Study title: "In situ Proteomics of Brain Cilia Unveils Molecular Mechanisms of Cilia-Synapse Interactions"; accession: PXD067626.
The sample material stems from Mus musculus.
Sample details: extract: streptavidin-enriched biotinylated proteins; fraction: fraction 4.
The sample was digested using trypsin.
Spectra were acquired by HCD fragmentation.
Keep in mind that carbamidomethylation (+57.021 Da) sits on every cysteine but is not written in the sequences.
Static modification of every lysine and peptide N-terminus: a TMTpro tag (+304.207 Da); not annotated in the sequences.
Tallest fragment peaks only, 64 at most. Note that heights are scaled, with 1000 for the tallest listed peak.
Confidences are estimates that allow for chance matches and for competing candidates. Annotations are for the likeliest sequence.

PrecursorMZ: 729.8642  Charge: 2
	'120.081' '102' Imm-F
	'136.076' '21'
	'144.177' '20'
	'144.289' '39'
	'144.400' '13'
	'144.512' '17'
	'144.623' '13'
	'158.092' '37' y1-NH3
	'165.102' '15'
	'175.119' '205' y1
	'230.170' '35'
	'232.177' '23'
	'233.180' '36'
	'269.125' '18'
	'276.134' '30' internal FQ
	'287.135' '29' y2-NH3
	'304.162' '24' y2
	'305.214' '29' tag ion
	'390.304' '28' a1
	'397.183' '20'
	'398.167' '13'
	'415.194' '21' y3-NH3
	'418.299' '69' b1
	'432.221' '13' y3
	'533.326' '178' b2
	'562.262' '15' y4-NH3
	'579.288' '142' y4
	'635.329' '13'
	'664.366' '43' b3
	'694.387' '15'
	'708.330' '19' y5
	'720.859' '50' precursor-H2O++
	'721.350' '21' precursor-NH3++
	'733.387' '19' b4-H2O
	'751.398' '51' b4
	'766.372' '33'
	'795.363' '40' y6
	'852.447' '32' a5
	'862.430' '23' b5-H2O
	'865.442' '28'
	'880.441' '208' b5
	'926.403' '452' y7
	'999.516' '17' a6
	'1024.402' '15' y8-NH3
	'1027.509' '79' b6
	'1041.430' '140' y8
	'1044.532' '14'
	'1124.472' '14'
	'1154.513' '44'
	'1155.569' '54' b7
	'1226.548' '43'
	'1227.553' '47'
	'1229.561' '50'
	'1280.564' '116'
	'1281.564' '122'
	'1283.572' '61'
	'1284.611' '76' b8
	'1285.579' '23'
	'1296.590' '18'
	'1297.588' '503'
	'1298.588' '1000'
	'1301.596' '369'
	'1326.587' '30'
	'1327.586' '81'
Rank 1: LDMSEFQER (0.99)
Mods: only the fixed ones | Molecular formula: C56[13C]7H100N14[15N]2O21S | Monoisotopic mass: 1457.7145 Da | Precursor mass error: -0.5 ppm | Matched intensity: 44% | Cleavages seen: 8 of 8 | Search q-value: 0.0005 | Protein match: Mitochondrial disaggregase (Clpb, Q60649) | Protein positions: 379-387